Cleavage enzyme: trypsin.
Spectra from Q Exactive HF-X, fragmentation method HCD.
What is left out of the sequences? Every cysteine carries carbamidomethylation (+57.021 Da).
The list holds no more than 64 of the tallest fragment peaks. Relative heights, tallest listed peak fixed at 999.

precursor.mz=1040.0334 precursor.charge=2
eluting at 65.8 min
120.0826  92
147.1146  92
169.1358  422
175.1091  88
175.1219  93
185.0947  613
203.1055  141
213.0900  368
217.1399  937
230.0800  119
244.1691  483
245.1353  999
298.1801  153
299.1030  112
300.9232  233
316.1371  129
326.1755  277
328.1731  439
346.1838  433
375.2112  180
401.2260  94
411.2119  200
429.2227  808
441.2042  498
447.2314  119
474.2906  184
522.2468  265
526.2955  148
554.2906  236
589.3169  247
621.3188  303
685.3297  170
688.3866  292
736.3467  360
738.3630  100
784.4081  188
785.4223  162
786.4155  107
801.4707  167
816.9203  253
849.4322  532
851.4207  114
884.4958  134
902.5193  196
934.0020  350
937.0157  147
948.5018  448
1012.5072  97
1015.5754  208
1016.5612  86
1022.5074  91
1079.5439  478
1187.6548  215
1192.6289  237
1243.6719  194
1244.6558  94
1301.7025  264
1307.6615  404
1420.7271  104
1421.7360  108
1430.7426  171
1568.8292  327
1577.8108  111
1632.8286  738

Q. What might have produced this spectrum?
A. IMTTPDIDLMVLDVM[Oxidation]MPK (confidence 0.95)

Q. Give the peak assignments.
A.
y1 +K	147.1146
y2 +P	244.1691
y3 +M	375.2112
y4 +M[Oxidation]	522.2468
y5 +V	621.3188
y6 +D	736.3467
y7 +L	849.4322
y8 +V	948.5018
y9 +M	1079.5439
y10 +L	1192.6289
y11 +D	1307.6615
y14 +PDI	1632.8286
y14^2+	816.9203
b2 +IM	245.1353
b3 +T	346.1838
b4 +T	447.2314
y14-CH4SO	1568.8292
b3-H2O	328.1731
b4-H2O	429.2227
a2	217.1399
internal TT-CO	175.1091
internal PD-CO	185.0947
internal TT	203.1055
internal PD	213.0900
internal PDI	326.1755
internal PDID	441.2042
internal PDIDL	554.2906
internal PDIDLM	685.3297